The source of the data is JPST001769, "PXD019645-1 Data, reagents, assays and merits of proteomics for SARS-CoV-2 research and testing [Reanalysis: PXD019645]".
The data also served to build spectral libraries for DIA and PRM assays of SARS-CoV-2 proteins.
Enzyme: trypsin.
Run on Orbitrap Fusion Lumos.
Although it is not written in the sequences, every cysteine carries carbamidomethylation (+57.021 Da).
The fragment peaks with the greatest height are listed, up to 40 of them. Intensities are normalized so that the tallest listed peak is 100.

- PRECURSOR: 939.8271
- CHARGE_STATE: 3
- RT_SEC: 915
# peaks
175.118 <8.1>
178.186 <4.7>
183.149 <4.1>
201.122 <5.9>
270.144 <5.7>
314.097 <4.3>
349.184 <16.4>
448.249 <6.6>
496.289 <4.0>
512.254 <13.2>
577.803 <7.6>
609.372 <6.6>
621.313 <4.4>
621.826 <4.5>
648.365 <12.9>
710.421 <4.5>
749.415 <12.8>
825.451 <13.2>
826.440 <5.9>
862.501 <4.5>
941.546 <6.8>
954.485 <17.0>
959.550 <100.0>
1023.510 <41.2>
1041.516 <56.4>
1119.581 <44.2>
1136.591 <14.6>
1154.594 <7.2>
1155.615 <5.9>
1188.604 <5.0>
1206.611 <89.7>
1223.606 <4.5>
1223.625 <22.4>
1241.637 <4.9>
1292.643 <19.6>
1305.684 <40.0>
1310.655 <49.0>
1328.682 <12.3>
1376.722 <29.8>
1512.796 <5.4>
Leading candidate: RPEILTDESLSSLAVSCPLTSLVSSR, confident, 99%
PTMs: only the fixed ones; Monoisotopic mass: 2816.4590 Da; Precursor mass error: +0.2 ppm; Intensity explained: 92%; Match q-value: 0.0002; Stretches of unproven order: R1-I4, S21-L22
Fragment ions: y9 959.550, y11 1206.611, b9 1041.516, b12-H2O 1310.655, y10 1119.581, b9-H2O 1023.510, y12 1305.684, y13 1376.722, b11-H2O 1223.625, b8 954.485, y3 349.184, b10-H2O 1136.591, b7 825.451, b9-H2O++ 512.254, y6 648.365, y7 749.415, b12 1328.682, y1 175.118, b10++ 577.803, b10 1154.594, y9-H2O 941.546, y4 448.249, b5 609.372, internal SL 201.122, b14 1512.796, y11-H2O 1188.604, b11 1241.637, b6 710.421, y8 862.501, b11++ 621.313, b4 496.289